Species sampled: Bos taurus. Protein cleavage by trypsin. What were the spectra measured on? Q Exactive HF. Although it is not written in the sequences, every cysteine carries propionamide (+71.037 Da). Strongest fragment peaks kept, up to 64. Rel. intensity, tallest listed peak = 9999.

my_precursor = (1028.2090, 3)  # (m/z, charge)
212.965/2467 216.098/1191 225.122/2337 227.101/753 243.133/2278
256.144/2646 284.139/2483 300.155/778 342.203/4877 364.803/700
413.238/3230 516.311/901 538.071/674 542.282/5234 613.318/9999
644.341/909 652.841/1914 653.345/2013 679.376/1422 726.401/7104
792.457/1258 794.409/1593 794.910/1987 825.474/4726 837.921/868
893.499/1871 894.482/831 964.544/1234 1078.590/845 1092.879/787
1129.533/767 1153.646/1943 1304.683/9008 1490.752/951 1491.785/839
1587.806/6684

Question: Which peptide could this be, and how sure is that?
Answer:
- [Acetyl]-SLVAEALVSQIAAAEPWPENATLYQQLK | confident

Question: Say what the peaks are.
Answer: 516.311 (y4), 679.376 (y5 +Y), 792.457 (y6 +L), 893.499 (y7 +T), 964.544 (y8 +A), 1078.590 (y9 +N), 1304.683 (y11 +PE), 652.841 (y11²⁺), 1490.752 (y12 +W), 1587.806 (y13 +P), 794.409 (y13²⁺), 243.133 (b2 +[Acetyl]-SL), 342.203 (b3 +V), 413.238 (b4 +A), 542.282 (b5 +E), 613.318 (b6 +A), 726.401 (b7 +L), 825.474 (b8 +V), 1153.646 (b11 +SQI), 644.341 (y11-NH3²⁺), 225.122 (b2-H2O), 894.482 (b9-H2O), 216.098 (int SQ), 227.101 (int EP), 256.144 (int PW-CO), 284.139 (int PW), 300.155 (int VAE), 653.345 (y11²⁺ M+1), 794.910 (y13²⁺ M+1)

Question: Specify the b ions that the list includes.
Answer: b2, b3, b4, b5, b6, b7, b8 and b11.

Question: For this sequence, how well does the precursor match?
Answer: The expected m/z is 1028.2080, making the error +0.9 ppm.